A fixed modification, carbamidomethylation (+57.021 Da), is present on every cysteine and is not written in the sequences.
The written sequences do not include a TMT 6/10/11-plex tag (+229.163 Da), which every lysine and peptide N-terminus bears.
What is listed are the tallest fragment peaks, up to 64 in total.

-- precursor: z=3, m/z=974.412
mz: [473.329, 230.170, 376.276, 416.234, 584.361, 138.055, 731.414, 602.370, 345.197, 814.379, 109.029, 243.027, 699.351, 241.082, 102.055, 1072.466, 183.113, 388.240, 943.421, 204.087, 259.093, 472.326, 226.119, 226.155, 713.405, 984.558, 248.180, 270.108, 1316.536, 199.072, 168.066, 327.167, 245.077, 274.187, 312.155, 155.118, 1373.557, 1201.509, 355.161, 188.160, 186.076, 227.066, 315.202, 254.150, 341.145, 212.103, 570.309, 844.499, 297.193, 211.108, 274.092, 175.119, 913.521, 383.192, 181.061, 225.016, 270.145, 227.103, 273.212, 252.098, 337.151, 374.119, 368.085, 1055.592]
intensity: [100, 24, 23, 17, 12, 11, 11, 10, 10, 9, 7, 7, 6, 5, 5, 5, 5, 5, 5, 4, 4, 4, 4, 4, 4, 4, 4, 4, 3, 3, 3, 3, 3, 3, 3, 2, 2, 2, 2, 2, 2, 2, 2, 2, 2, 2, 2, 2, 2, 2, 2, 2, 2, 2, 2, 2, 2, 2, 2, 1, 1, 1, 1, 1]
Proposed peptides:
1. DAPGEDEEEDGVS(+79.97)EAAS(+79.97)LEEPK | high
Formula: C109[13C]8H185N25[15N]2O55P2
Monoisotopic mass: 2920.2194 Da
Matched intensity: 75%
From protein: Bromodomain-containing protein 8 (BRD8, Q9H0E9)
Species: Homo sapiens
Observed mass: 2920.214 Da
Residues whose order the peaks leave open: P3-G4, V12-S17
Marked peaks:
102.055 → immonium E
226.119 → int(APG)
227.066 → int(ED-18)
227.103 → int(EP)
230.170 → tag ion
241.082 → int(EE-18)
245.077 → int(ED)
259.093 → int(EE)
345.197 → b(1)
355.161 → int(APGE)
368.085 → int(S(+79.97)EA)
374.119 → int(EDE)
376.276 → y(1)
388.240 → a(2)
416.234 → b(2)
473.329 → y(2)
570.309 → b(4)
584.361 → y(3)-18
602.370 → y(3)
699.351 → b(5)
713.405 → y(4)-18
731.414 → y(4)
814.379 → b(6)
844.499 → y(5)
913.521 → y(6)-98
943.421 → b(7)
984.558 → y(7)-98
1055.592 → y(8)-98
1072.466 → b(8)
1201.509 → b(9)
1316.536 → b(10)
1373.557 → b(11)

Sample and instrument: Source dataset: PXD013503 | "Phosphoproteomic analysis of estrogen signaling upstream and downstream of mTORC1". Material from Homo sapiens was analysed. Cells digested with trypsin, TMT-labelled, phosphopeptide-enriched and fractionated; LC-MS/MS on a Q Exactive. The measurements were made on Q Exactive.